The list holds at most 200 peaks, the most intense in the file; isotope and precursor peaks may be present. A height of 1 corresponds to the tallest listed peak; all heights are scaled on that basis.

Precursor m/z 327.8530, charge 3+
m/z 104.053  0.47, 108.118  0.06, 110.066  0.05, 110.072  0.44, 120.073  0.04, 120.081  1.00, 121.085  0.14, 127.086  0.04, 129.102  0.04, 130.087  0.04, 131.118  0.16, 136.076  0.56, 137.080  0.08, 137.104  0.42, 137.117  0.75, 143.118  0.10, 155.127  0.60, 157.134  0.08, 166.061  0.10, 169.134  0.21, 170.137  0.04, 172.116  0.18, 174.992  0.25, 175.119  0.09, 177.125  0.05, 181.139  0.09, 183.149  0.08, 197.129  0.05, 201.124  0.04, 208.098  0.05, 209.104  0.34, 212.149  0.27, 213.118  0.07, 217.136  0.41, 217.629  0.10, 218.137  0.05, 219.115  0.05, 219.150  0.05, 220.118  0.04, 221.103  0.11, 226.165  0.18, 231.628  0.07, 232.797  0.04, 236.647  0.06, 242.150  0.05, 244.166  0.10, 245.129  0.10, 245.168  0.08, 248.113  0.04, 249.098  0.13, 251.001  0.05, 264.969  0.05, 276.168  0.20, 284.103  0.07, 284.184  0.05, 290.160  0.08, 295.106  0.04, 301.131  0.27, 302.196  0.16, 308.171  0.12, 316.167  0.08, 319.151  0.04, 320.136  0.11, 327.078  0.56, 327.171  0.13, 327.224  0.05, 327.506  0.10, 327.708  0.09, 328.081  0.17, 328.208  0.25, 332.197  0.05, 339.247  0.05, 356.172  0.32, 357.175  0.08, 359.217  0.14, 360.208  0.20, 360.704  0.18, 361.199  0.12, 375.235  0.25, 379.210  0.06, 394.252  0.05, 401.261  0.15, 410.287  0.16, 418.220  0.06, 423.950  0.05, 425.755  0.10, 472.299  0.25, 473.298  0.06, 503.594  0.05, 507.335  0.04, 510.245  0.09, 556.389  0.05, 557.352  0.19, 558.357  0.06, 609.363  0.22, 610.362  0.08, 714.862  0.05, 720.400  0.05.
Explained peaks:
imm(M)	104.05
imm(H)	110.07
imm(F)	120.08
imm(F) 13C	121.09
y1-H2O	137.12
y1	155.13
a2	217.14
a2 13C	218.14
b2	245.13
y2-H2O	284.18
y2	302.20
internal-HAV	308.17
y6-NH3^2+	360.70
internal-IQH	379.21
y3	401.26
y7^2+	425.76
y4	472.30
y4 13C	473.30
b4	510.25
y5	609.36
y5 13C	610.36
y6-NH3	720.40
Ranked matches: {"MIQHAVFK[+8.0142]": 0.99}
Molecular formula: C39[13C]6H72N10[15N]2O10S; Monoisotopic mass: 980.5357 Da; Intensity explained: 38%; Bond coverage: 7 of 7; Species: Homo sapiens; Neutral mass: 980.537 Da; Order not shown by the fragments: none

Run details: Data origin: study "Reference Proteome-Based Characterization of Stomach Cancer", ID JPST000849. Sample species: Homo sapiens. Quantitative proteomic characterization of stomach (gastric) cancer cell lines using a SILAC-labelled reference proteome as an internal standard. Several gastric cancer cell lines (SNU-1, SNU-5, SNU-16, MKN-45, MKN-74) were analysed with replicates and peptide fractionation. Cleavage enzyme: trypsin. Instrument and fragmentation method: Q Exactive, HCD.